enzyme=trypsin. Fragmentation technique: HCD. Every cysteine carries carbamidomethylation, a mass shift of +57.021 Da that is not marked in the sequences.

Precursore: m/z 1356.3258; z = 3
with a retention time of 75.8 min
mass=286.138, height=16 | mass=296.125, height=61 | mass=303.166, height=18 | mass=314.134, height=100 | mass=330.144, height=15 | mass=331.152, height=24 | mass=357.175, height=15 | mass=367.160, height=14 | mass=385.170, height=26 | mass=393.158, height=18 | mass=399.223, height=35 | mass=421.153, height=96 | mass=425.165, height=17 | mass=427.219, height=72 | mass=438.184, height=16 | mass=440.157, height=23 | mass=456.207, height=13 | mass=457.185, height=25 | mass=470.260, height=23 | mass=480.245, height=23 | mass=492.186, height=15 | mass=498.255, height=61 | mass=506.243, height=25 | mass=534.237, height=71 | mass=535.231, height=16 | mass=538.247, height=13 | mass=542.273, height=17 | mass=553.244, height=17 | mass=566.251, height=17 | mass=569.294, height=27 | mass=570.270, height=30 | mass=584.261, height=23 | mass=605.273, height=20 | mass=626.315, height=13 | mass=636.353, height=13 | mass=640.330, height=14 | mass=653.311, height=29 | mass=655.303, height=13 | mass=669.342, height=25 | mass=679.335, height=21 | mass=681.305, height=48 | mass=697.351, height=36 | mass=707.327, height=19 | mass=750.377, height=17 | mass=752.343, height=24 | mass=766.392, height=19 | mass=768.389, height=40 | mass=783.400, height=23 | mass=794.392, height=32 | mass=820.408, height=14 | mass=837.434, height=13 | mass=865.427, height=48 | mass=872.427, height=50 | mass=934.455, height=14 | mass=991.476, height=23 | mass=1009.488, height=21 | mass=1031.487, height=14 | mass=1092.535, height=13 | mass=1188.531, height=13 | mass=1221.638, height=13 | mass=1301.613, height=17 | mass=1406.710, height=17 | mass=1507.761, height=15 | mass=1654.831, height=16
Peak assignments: 303.166 = y3, 872.427 = y9, 1009.488 = y10, 1221.638 = y12, 1406.710 = y14, 1507.761 = y15, 1654.831 = y16, 584.261 = b6, 697.351 = b7, 768.389 = b8, 865.427 = b9, 1188.531 = b11, 1301.613 = b12, 286.138 = y3-NH3, 399.223 = y4-NH3, 566.251 = b6-H2O, 679.335 = b7-H2O, 750.377 = b8-H2O, 296.125 = internal PSE-H2O, 314.134 = internal PSE, 357.175 = internal LQD, 421.153 = internal PCY, 427.219 = internal PSEI, 457.185 = internal PNGGM, 492.186 = internal APCY, 498.255 = internal PSEIA, 534.237 = internal PCYL, 570.270 = internal PNGGMI, 681.305 = internal PCYLF, 794.392 = internal PCYLFL
Suggested sequence: AAQPSEIAPCYLFLASLQDSSYFTGQVLHPNGGMIVNA
Match confidence: strong, 90%
Formula: C182H276N46O56S2
Precursor error: -1.2 ppm
Backbone bonds with an ion: 13 of 37
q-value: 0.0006